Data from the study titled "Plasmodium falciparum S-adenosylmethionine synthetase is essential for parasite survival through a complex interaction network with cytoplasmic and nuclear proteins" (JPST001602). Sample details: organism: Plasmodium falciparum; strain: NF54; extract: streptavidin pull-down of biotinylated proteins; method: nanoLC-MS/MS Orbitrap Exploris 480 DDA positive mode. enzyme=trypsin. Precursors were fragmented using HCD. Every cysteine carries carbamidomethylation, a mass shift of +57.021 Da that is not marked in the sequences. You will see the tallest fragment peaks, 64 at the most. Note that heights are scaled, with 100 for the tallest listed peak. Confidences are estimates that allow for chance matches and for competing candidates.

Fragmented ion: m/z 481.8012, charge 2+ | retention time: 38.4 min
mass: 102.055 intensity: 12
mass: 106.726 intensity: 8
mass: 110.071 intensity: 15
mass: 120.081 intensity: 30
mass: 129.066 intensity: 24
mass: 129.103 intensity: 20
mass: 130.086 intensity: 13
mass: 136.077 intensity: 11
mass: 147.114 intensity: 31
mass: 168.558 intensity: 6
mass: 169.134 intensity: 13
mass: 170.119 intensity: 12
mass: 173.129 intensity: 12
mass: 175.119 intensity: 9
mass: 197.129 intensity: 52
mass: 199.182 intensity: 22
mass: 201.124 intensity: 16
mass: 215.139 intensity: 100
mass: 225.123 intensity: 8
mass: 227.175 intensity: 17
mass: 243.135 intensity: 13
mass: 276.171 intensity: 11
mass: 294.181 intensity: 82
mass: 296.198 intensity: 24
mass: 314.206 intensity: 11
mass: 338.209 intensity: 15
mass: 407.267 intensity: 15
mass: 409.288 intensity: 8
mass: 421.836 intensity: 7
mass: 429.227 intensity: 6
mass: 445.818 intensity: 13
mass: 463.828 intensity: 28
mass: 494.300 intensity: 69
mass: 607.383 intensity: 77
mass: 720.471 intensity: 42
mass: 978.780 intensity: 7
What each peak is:
  102.055 a1
  120.081 imm(F)
  129.103 y1-H2O
  130.086 y1-NH3
  147.114 y1
  173.129 LS-CO internal
  199.182 II-CO internal
  201.124 LS internal
  215.139 a2
  225.123 b2-H2O
  227.175 II internal
  243.135 b2
  276.171 y2-H2O
  294.181 y2
  338.209 b3-H2O
  407.267 y3
  494.300 y4
  607.383 y5
  720.471 y6
Peptide matches:
1. EIILSIFK: 0.99
Elemental formula: C47H79N9O12
Error: +3.1 ppm
Share of listed intensity explained: 70%
Cleavages seen: 6 of 7
Observed mass: 961.588 Da
Order not shown by the fragments: E1-I2